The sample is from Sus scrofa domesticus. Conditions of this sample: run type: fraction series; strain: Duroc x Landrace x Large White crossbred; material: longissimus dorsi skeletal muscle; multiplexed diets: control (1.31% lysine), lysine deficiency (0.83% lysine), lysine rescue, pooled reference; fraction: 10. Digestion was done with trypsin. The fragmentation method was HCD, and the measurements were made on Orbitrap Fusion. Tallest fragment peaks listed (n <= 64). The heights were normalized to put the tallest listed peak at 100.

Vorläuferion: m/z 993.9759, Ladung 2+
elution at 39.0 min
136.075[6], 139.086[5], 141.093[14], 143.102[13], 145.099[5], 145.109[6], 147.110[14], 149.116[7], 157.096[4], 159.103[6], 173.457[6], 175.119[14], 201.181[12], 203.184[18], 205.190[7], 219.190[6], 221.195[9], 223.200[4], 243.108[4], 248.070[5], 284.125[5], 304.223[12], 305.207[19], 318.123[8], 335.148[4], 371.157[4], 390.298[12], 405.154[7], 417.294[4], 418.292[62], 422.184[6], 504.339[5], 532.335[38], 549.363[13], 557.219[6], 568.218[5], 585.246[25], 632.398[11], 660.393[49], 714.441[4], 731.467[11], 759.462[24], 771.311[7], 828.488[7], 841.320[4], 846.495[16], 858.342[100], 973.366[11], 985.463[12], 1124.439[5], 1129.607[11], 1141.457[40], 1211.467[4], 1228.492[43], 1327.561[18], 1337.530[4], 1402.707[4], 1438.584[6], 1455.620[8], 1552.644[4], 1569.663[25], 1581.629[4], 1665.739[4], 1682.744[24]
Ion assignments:
| m/z | ion |
|---|---|
| 175.119 | y1 +R |
| 335.148 | y2 +C[Carbamidomethyl] |
| 422.184 | y3 +S |
| 585.246 | y4 +Y |
| 771.311 | y6 +GE |
| 858.342 | y7 +S |
| 973.366 | y8 +D |
| 1141.457 | y10 +PA |
| 1228.492 | y11 +S |
| 1327.561 | y12 +V |
| 1455.620 | y13 +Q |
| 1569.663 | y14 +N |
| 418.292 | b1 +[iTRAQ8plex]-L |
| 532.335 | b2 +N |
| 660.393 | b3 +Q |
| 759.462 | b4 +V |
| 846.495 | b5 +S |
| 1129.607 | b8 +PAD |
| 1402.707 | b11 +SGE |
| 318.123 | y2-NH3 |
| 405.154 | y3-NH3 |
| 568.218 | y4-NH3 |
| 841.320 | y7-NH3 |
| 1124.439 | y10-NH3 |
| 1211.467 | y11-NH3 |
| 1438.584 | y13-NH3 |
| 1552.644 | y14-NH3 |
| 828.488 | b5-H2O |
| 390.298 | a1 |
| 504.339 | a2 |
| 632.398 | a3 |
| 731.467 | a4 |
| 985.463 | parent-NH3 2+ |
| 243.108 | int NQ |
| 248.070 | int SC[Carbamidomethyl] |
| 284.125 | int PAD |
| 371.157 | int SPAD |
| 557.219 | int PADSGE |
| 136.075 | imm Y |
Possible sequences:
1. [iTRAQ8plex]-LNQVSPADSGEYSC[Carbamidomethyl]R | almost certain, 99%
Error: -2.4 ppm; Matched intensity: 74%; Backbone bonds with an ion: 12 of 14; Precursor neutral mass: 1985.937 Da; Stretches of unproven order: P6-A7, G10-E11